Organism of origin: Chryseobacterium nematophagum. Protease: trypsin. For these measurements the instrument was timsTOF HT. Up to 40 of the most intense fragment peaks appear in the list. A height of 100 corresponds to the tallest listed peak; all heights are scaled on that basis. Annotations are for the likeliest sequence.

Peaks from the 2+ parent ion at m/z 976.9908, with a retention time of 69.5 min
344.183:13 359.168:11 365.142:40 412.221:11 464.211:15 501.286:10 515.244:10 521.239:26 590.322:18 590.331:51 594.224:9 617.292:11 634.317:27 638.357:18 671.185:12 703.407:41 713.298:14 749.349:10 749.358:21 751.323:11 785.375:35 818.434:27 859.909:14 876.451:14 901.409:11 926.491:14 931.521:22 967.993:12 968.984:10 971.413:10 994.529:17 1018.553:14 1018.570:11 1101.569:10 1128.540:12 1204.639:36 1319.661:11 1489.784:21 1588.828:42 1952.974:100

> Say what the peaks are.
parent at 1952.97 | y15 at 1588.83 | y7 at 703.41 | b3 at 365.14 | y11 at 1204.64 | y8 at 818.43 | b6 at 634.32 | b5 at 521.24 | y9 at 931.52 | y14 at 1489.78 | y6 at 590.32 | b4 at 464.21 | y16²⁺ at 876.45 | y10 at 1018.55 | parent-H2O²⁺ at 967.99 | b6-NH3 at 617.29 | y12 at 1319.66 | b7 at 749.35

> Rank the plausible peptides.
SNYVGLDWSLDIGGTISR
Certainty: 0.99
Also possible: none in contention

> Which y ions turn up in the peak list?
y6, y7, y8, y9, y10, y11, y12, y14, y15 and y16.

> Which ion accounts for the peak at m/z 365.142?
At m/z 365.142: b3, corresponding to the first 3 residues (SNY), charge 1+.